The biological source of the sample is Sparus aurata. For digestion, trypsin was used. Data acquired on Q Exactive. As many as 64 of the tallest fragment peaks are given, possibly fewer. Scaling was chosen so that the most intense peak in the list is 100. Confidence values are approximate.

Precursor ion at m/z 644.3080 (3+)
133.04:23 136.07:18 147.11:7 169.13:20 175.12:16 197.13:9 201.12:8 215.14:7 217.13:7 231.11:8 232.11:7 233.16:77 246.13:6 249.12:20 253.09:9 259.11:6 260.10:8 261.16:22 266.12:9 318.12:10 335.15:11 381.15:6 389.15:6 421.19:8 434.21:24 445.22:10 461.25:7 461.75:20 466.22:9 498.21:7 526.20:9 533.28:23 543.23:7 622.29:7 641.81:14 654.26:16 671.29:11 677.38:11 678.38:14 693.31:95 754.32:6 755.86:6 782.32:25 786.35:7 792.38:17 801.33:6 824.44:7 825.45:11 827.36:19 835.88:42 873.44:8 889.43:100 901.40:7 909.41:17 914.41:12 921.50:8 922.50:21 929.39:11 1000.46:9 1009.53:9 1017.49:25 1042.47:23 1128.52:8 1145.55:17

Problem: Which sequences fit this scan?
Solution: LFC[Carbamidomethyl]LDHQQPVC[Carbamidomethyl]VVC[Carbamidomethyl]R, secure

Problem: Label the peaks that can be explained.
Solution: 175.12 y1 | 335.15 y2 | 434.21 y3 | 533.28 y4 | 693.31 y5 | 792.38 y6 | 889.43 y7 | 445.22 y7++ | 1017.49 y8 | 1145.55 y9 | 641.81 y10++ | 755.86 y12++ | 835.88 y13++ | 909.41 y14++ | 261.16 b2 | 421.19 b3 | 786.35 b6 | 914.41 b7 | 1042.47 b8 | 318.12 y2-NH3 | 1000.46 y8-NH3 | 1128.52 y9-NH3 | 827.36 y13-NH3++ | 233.16 a2 | 169.13 internal PV-CO | 197.13 internal PV | 232.11 internal VC[Carbamidomethyl]-CO | 253.09 internal DH | 260.10 internal VC[Carbamidomethyl] | 266.12 internal HQ | 381.15 internal DHQ | 389.15 internal C[Carbamidomethyl]LD | 526.20 internal C[Carbamidomethyl]LDH | 133.04 immonium C(cam)

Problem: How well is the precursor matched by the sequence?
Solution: Theoretical m/z = 644.3077, thus error = +0.5 ppm.

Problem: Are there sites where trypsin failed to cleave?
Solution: No missed cleavages.

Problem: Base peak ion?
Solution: The peak at m/z 889.43 is assigned to y7, which represents the last 7 residues (PVCVVCR), charge 1+.